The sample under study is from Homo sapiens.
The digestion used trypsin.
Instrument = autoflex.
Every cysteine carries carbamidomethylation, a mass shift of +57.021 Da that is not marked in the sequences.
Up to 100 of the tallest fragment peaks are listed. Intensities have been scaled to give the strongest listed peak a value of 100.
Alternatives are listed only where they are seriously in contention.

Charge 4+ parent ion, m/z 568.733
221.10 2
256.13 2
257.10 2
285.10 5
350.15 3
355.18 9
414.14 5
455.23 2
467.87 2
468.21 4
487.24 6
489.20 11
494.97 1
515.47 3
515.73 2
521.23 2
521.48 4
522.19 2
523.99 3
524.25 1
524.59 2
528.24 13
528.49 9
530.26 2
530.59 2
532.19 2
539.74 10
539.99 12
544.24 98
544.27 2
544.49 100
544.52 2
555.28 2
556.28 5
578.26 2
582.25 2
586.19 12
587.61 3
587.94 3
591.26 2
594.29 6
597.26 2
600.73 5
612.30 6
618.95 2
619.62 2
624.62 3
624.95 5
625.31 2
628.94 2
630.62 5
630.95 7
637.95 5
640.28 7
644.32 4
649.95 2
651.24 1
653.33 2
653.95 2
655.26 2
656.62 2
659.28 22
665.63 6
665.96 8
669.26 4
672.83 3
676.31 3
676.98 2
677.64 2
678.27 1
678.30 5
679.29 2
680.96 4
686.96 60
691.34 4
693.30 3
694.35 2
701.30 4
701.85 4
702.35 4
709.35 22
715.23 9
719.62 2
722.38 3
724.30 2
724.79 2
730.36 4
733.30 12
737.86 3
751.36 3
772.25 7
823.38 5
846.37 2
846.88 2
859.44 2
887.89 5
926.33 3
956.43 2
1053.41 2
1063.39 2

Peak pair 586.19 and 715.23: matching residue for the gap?
Measured gap 129.04 versus residue mass 129.04: a match to glutamate (E).

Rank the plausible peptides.
#1 M[+15.9949]HEGDEGPGHHHKPGLGEGT[+79.9663]P (prob. 0.99)

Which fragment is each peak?
* 256.13 = y3-H3PO4
* 257.10 = a2
* 285.10 = b2
* 350.15 = b3-CH4SO
* 414.14 = b3
* 468.21 = y9++
* 489.20 = b13+++
* 522.19 = b5-CH4SO
* 532.19 = b10++
* 544.24 = p-H3PO4++++
* 544.49 = p-H3PO4++++ M+1
* 555.28 = y6-H3PO4
* 556.28 = y11-H3PO4++
* 578.26 = b16+++
* 586.19 = b5
* 597.26 = b17+++
* 600.73 = b11++
* 612.30 = y7-H3PO4
* 640.28 = b18+++
* 651.24 = b6-CH4SO
* 653.33 = y13-H3PO4++
* 659.28 = b19+++
* 669.26 = b12++
* 693.30 = y13-H2O++
* 694.35 = internal PGHHHK
* 701.85 = y14-H3PO4++
* 702.35 = y14-H3PO4++ M+1
* 709.35 = y8-H3PO4
* 715.23 = b6
* 719.62 = b20+++
* 724.30 = b13-H2O++
* 724.79 = b13-NH3++
* 730.36 = y15-H3PO4++
* 733.30 = b13++
* 772.25 = b7
* 926.33 = b9
* 1063.39 = b10

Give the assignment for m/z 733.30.
The peak at m/z 733.30 belongs to b13++, i.e. the first 13 residues (MHEGDEGPGHHHK), charge 2+.

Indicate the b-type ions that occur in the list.
b2, b3, b5, b6, b7, b9, b10, b11, b12, b13, b16, b17, b18, b19 and b20.

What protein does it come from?
Protein S100-A9 (S100A9, P06702), residues 94 to 114.

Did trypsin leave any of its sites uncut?
No.